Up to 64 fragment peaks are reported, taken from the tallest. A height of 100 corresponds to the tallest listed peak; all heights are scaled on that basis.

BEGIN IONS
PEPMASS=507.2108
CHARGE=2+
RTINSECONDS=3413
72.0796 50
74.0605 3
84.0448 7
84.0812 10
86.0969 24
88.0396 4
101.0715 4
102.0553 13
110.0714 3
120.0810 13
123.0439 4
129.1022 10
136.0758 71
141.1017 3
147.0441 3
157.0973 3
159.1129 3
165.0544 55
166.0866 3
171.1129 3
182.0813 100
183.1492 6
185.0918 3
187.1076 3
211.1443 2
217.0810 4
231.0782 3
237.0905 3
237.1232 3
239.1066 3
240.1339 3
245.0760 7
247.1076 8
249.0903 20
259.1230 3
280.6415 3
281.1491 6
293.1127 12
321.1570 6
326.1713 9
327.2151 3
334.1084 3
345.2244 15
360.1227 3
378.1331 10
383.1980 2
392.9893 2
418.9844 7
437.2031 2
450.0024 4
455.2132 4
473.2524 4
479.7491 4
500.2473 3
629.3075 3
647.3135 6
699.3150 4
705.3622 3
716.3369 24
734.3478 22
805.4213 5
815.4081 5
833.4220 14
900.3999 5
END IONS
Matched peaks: 182.0813 is y1, 249.0903 is b2, 378.1331 is b3, 293.1127 is y2-18, 185.0918 is b2-64, 231.0782 is b2-18, 360.1227 is b3-18, 326.1713 is int(PID), 455.2132 is int(EPID), 74.0605 is immonium T, 84.0448 is immonium E-18, 86.0969 is immonium L/I, 88.0396 is immonium D, 102.0553 is immonium E, 136.0758 is immonium Y
Candidate sequences:
* M[Oxidation]TEPIDEY (very likely, 90%)
Share of listed intensity explained: 44%
Precursor neutral mass: 1012.407 Da
Stretches of unproven order: M1-T2, P4-E7

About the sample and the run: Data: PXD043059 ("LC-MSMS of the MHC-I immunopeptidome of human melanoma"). Material from Homo sapiens was analysed. Conditions of this sample: extract: MHC class I immunoprecipitated peptides. Undigested sample; no protease applied. MS/MS acquired on orbitrap.